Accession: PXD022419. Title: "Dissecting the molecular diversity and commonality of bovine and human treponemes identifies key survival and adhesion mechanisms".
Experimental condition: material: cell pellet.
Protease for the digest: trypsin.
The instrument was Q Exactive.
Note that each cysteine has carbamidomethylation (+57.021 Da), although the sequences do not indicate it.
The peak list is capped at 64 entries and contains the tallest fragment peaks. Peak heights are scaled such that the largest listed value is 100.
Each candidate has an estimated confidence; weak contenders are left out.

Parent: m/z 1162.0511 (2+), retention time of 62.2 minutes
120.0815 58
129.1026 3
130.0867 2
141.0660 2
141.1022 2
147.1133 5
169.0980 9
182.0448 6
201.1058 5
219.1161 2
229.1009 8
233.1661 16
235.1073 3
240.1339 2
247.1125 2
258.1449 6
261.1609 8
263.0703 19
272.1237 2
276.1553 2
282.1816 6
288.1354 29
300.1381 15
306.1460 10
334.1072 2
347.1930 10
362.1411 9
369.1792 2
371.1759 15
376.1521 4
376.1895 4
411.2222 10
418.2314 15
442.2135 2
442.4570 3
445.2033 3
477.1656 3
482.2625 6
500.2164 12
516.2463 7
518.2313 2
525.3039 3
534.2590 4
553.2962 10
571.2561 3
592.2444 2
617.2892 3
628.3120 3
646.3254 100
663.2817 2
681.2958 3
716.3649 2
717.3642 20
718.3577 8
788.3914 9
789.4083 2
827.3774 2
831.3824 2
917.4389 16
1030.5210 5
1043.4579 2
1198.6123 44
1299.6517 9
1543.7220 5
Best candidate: ASFIDM[Oxidation]VDETPAIEAAPMAAEK
Chance of being right: 99%
Mods: oxidation on M6 | Precursor mass error: +5.0 ppm | Bonds covered: 15 of 21 | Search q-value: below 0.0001 | Observed mass: 2322.088 Da
Labelled peaks: 646.3254 [y6], 120.0815 [imm(F)], 1198.6123 [y12], 288.1354 [b3-H2O], 717.3642 [y7], 263.0703 [int. DM[Oxidation]], 233.1661 [int. FI-CO], 917.4389 [y9], 418.2314 [y4], 371.1759 [int. AAPM], 300.1381 [int. APM], 500.2164 [int. PMAAE], 306.1460 [b3], 347.1930 [y3], 411.2222 [int. PAIE], 553.2962 [int. PAIEAA], 362.1411 [int. DM[Oxidation]V], 788.3914 [y8], 1299.6517 [y13], 169.0980 [int. PA], 261.1609 [int. FI], 229.1009 [int. PM], 516.2463 [b5-H2O], 258.1449 [y2-H2O], 282.1816 [int. PAI], 482.2625 [int. PAIEA], 201.1058 [int. PM-CO], 1030.5210 [y10], 1543.7220 [y15], 147.1133 [y1], 376.1521 [int. IDM[Oxidation]], 376.1895 [int. FID], 534.2590 [b5], 617.2892 [b6-CH4SO], 628.3120 [y6-H2O], 681.2958 [b6], 235.1073 [int. SF], 477.1656 [int. DM[Oxidation]VD], 129.1026 [y1-H2O], 716.3649 [b7-CH4SO], 130.0867 [y1-NH3], 247.1125 [int. M[Oxidation]V], 272.1237 [int. EAA], 141.0660 [b2-H2O], 240.1339 [int. AAP], 369.1792 [int. EAAP], 663.2817 [b6-H2O], 276.1553 [y2], 219.1161 [int. M[Oxidation]V-CO], 141.1022 [int. PA-CO]